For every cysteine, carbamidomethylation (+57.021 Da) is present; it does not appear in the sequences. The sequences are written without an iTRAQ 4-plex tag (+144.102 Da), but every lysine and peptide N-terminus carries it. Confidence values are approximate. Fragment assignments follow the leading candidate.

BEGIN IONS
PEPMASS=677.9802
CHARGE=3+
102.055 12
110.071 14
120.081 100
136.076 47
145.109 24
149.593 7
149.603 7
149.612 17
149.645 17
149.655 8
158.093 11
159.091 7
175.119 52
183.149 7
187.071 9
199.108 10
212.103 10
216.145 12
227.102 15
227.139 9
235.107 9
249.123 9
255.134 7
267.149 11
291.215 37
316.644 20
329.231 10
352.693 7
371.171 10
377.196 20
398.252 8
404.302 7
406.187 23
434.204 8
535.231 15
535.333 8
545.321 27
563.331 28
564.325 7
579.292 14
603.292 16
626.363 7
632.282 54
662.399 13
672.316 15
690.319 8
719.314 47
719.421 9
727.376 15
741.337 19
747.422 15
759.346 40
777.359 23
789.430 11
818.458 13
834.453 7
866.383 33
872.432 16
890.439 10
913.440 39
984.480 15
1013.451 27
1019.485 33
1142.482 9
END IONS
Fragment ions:
175.12	y1 +R
406.19	y3 +AC
535.23	y4 +E
632.28	y5 +P
316.64	y5 2+
719.31	y6 +S
866.38	y7 +F
1013.45	y8 +F
1142.48	y9 +E
377.20	b2 +MT
603.29	b4 +PE
690.32	b5 +S
777.36	b6 +S
890.44	b7 +L
1019.49	b8 +E
158.09	y1-NH3
759.35	b6-H2O
872.43	b7-H2O
199.11	internal TP
227.10	internal PE
235.11	internal FS
102.06	immonium E
120.08	immonium F
145.11	tag ion
Call: MTPESSLEFFSPEACR (confident, 99%)
Modifications: only the fixed ones
Chemical formula: C85[13C]3H134N21[15N]O29S2
Error: -0.6 ppm
Share of listed intensity explained: 53%
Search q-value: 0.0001
Protein: Scavenger receptor class B member 1 (Scarb1, Q61009)
Residues: 266-281
Observed mass: 2030.919 Da
Specificity: one end was not made by the enzyme

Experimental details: Organism(s): Mus musculus. Sample details: material: sperm; itraq mix: Cmtm4 knockout and wild type. enzyme=trypsin. Mass spectrometer: Q Exactive.